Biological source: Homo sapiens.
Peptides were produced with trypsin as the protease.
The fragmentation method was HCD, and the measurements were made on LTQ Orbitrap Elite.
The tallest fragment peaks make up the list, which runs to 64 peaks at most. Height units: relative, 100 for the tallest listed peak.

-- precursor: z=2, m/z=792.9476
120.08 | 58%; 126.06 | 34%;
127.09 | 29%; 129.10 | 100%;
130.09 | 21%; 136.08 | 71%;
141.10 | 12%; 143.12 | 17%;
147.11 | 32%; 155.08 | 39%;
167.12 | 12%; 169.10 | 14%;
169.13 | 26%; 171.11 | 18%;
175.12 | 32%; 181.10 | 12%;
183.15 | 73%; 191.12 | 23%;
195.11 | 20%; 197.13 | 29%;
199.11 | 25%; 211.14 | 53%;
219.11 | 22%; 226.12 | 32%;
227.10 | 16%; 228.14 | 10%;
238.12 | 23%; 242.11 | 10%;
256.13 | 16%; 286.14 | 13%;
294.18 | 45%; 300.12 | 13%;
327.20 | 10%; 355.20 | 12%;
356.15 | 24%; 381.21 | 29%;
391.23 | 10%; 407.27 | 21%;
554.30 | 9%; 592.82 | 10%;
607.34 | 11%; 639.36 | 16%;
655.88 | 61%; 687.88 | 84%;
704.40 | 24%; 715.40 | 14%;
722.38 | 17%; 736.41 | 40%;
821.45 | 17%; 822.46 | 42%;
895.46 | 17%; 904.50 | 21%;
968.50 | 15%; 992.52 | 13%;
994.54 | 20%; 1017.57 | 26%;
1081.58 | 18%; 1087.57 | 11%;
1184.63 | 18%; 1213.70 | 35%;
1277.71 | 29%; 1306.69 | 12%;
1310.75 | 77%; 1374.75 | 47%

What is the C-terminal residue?
Lysine, written K.

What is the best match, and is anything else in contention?
- IPPPVIM[+15.9949]VQNVSFK (0.99)

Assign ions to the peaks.
147.11,y1 +K
294.18,y2 +F
381.21,y3 +S
722.38,y6 +QNV
821.45,y7 +V
968.50,y8 +M[+15.9949]
1081.58,y9 +I
1277.71,y11 +PV
639.36,y11 2+
1374.75,y12 +P
687.88,y12 2+
736.41,y13 2+ +P
211.14,b2 +IP
129.10,y1-H2O
130.09,y1-NH3
904.50,y8-CH4SO
1017.57,y9-CH4SO
1213.70,y11-CH4SO
1310.75,y12-CH4SO
655.88,y12-CH4SO 2+
704.40,y13-CH4SO 2+
183.15,a2
391.23,int. PPPV
407.27,int. PPVI
554.30,int. PPVIM[+15.9949]
120.08,imm F

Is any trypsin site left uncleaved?
None were missed.

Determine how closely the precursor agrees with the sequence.
+3.9 ppm, based on a calculated m/z of 792.9445.